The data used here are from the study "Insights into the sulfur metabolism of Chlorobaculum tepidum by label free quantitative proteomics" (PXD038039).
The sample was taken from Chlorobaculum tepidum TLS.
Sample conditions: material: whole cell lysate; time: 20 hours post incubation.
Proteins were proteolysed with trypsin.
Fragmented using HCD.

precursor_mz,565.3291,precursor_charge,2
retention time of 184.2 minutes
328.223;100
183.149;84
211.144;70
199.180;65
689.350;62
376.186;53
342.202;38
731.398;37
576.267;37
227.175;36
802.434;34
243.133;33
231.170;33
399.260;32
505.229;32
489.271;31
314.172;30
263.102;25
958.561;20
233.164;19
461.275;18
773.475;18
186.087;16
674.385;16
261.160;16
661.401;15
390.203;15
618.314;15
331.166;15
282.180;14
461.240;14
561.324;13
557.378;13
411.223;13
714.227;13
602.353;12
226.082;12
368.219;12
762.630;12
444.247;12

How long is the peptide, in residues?
Length: 10 residues.

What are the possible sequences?
LIDFLEAPLV (99%)

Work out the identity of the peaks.
y2 +LV 231.17
y3 +P 328.22
y4 +A 399.26
b2 +LI 227.18
b3 +D 342.20
b4 +F 489.27
b5 +L 602.35
b6 +E 731.40
b7 +A 802.43
a2 199.18
a4 461.28
internal-APL 282.18
internal-LEA 314.17
internal-IDF 376.19
internal-FLE 390.20
internal-LEAP 411.22
internal-FLEA 461.24
internal-DFLE 505.23